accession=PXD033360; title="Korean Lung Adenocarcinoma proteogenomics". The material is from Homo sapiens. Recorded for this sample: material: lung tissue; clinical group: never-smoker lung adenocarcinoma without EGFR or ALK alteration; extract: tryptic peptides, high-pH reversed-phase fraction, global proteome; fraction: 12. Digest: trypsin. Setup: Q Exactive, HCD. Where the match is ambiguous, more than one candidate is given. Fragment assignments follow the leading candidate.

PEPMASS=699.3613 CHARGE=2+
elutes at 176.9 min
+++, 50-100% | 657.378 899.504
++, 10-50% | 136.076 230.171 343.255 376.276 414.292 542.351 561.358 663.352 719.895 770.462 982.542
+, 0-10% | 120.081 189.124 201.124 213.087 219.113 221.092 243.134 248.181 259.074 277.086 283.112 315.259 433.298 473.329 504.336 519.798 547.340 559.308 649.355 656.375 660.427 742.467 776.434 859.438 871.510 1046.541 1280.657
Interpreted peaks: 189.124 is y2 | 343.255 is b1 | 414.292 is b2 | 542.351 is b3 | 657.378 is b4 | 770.462 is b5 | 899.504 is b6 | 1046.541 is b7 | 982.542 is b7-CH4SO | 315.259 is a1 | 742.467 is a5 | 871.510 is a6 | 221.092 is internal YG | 243.134 is internal LE | 259.074 is internal EM(+15.99)-H2O | 277.086 is internal EM(+15.99) | 136.076 is imm(Y) | 230.171 is intact tag
Peptide: (+229.16)-IAQDLEM(+15.99)YGI (prob. 99%)
Formula: C59[13C]4H101N12[15N]O20S | Calculated mass: 1396.7111 Da | Precursor mass error: -2.2 ppm | Backbone bonds with an ion: 8 of 9 | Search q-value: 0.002 | Source protein: Ezrin (EZR, P15311) | Organism: Homo sapiens | Specificity: one end was not made by the enzyme | Stretches of unproven order: G9-I10